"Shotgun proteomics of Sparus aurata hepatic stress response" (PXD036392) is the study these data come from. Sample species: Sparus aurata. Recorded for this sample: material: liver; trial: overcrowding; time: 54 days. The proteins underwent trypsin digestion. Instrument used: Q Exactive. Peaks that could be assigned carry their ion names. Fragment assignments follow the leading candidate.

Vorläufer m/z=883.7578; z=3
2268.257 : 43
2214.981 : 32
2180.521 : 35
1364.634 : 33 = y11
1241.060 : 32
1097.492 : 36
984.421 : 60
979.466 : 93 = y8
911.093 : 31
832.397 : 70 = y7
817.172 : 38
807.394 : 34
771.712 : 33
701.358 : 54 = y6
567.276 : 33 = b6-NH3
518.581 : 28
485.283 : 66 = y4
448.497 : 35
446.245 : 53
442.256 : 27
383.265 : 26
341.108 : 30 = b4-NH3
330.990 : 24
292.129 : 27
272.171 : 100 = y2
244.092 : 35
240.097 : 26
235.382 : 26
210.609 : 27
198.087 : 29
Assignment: QGGDLLMINTLEEQQFMTDNVPR (probable, 90%)
Formula: C112H181N31O39S2
Monoisotopic mass: 2648.2574 Da
Precursor mass error: -2.2 ppm
Explained intensity: 39%
Organism: Sparus aurata
Observed mass: 2648.252 Da
Residues the ladder does not order: Q1-E12, E13-Q15, T18-D19, N20-V21, P22-R23